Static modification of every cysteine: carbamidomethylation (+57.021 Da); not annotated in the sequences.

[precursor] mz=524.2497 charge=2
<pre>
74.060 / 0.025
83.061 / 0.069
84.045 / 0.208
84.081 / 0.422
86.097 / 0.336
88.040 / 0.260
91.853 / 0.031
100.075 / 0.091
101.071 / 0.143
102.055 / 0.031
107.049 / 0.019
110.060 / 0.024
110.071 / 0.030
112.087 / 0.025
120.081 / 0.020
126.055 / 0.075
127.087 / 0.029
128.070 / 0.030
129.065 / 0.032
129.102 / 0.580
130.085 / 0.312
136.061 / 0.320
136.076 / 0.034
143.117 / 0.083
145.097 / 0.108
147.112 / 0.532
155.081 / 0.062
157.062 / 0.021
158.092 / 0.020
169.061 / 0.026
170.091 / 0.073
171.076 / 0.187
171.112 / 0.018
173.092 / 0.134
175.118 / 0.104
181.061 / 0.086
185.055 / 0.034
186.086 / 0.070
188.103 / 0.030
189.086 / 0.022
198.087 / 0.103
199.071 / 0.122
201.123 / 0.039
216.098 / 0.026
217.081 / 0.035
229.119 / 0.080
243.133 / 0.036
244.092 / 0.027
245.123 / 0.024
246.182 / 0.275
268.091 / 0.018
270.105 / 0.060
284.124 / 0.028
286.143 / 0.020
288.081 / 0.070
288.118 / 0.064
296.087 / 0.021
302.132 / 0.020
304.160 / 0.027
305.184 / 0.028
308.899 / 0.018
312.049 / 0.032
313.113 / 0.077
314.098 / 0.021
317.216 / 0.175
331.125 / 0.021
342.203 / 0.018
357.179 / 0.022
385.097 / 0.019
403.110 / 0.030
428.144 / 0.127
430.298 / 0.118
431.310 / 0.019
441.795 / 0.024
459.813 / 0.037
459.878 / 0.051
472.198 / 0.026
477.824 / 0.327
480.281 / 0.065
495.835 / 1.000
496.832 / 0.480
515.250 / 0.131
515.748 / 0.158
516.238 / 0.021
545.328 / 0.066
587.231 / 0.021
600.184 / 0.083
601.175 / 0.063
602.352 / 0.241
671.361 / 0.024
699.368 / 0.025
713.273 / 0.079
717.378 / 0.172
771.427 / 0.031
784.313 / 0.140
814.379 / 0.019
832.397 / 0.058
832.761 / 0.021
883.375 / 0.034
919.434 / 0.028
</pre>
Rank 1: QSDN(+0.98)GDLAVK (prob. 0.99)
Mods: deamidation on N4
Formula: C42H70N12O19
Cleavages seen: 9 of 9
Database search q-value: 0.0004
Source protein: Phenylalanine--tRNA ligase beta subunit (FRS1, P15624)
Residues: 422-431
Taxon: Saccharomyces cerevisiae
Peaks accounted for: 129.10 -> y1-H2O; 147.11 -> y1; 84.08 -> imm(K-NH3); 86.10 -> imm(L/I); 130.09 -> y1-NH3; 246.18 -> y2; 88.04 -> imm(D); 602.35 -> y6; 84.05 -> imm(Q-NH3); 317.22 -> y3; 717.38 -> y7; 515.75 -> parent-H2O++ M+1; 101.07 -> a1; 784.31 -> b8-H2O; 515.25 -> parent-H2O++; 428.14 -> b4-H2O; 199.07 -> b2-NH3; 430.30 -> y4; 198.09 -> b2-H2O; 600.18 -> b6-H2O; 713.27 -> b7-H2O; 313.11 -> b3-H2O; 288.08 -> int(DN(+0.98)G); 545.33 -> y5; 601.18 -> b6-NH3; 832.40 -> y8; 883.38 -> b9-H2O; 403.11 -> int(DN(+0.98)GD); 188.10 -> a2; 919.43 -> y9; 216.10 -> b2; 699.37 -> y7-H2O; 357.18 -> int(GDLA); 331.13 -> b3; 314.10 -> b3-NH3; 814.38 -> y8-H2O

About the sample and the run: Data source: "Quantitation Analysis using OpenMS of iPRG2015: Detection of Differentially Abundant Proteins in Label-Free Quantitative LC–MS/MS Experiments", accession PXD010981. The sample material stems from Saccharomyces cerevisiae. Conditions of this sample: strain: S288c (ATCC 204508); material: tryptic digest of whole cells with spiked-in protein digests; spike-in mixture: sample 1. enzyme=trypsin. Instrument: Q Exactive; fragmentation: HCD.